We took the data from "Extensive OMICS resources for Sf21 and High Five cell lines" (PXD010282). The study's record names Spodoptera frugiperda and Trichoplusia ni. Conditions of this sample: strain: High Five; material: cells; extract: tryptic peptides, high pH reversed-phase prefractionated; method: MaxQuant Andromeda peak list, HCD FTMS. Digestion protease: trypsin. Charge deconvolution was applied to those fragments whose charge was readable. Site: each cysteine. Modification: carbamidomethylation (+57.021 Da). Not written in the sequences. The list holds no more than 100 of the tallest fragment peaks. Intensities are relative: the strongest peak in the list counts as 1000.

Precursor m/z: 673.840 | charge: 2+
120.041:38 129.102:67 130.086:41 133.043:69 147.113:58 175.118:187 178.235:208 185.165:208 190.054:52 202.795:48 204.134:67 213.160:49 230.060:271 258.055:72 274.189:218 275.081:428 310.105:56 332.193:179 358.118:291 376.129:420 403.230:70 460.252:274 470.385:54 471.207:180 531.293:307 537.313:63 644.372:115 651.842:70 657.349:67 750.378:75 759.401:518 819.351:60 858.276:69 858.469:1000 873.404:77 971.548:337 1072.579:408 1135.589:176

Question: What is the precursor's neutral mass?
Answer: It is 1345.665 Da, since (m/z − 1.00728) × 2 gives that value.

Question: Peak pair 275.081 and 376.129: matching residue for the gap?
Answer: The observed gap, 101.048, agrees with the residue mass of threonine (T), 101.048.

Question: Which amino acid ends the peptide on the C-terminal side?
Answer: Lysine, K.

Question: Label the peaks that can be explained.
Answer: [(147.113, "y1"), (204.134, "y2"), (332.193, "y3"), (403.230, "y4"), (460.252, "y5"), (531.293, "y6"), (644.372, "y7"), (759.401, "y8"), (858.469, "y9"), (971.548, "y10"), (275.081, "b2"), (376.129, "b3"), (129.102, "y1-H2O"), (130.086, "y1-NH3"), (258.055, "b2-NH3"), (358.118, "b3-H2O"), (471.207, "b4-H2O"), (133.043, "a1"), (185.165, "int IV-CO"), (213.160, "int IV")]

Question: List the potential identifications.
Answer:
  CNTIVDIAGAQGK, high

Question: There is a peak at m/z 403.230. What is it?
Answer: The peak at m/z 403.230 is the ion y4, which here means the last 4 residues (AQGK), charge 1+.

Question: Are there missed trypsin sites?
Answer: Missed cleavages: none.

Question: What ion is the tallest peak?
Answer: It is y9 at m/z 858.469: the last 9 residues (VDIAGAQGK), charge 1+.